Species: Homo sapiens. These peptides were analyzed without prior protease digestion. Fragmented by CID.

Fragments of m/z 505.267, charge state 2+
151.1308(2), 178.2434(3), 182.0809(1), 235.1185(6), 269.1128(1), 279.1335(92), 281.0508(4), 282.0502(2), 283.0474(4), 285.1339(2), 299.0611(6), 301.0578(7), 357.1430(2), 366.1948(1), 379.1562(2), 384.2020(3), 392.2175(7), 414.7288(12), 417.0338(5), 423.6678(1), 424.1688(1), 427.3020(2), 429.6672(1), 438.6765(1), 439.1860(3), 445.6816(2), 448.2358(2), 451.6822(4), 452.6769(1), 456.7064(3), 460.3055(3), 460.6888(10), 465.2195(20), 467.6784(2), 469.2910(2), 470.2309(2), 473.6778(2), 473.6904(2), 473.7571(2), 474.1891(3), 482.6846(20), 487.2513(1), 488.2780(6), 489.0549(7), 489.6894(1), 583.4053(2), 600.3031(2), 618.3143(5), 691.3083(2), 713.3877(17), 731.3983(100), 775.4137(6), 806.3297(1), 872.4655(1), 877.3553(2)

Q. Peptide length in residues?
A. Number of residues: 8.

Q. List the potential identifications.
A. HPHFVIPY
Confidence: 99%

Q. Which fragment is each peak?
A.
| m/z | ion |
|---|---|
| 182.0809 | y1 |
| 279.1335 | y2 |
| 392.2175 | y3 |
| 775.4137 | y6 |
| 872.4655 | y7 |
| 235.1185 | b2 |
| 618.3143 | b5 |
| 731.3983 | b6 |
| 414.7288 | b7++ |
| 600.3031 | b5-H2O |
| 713.3877 | b6-H2O |
| 285.1339 | HF internal |
| 384.2020 | HFV internal |

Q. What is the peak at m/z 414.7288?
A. Ion b7++ is the peak at m/z 414.7288: the first 7 residues (HPHFVIP), charge 2+.

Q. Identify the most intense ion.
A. At m/z 731.3983 the ion is b6, which denotes the first 6 residues (HPHFVI), charge 1+.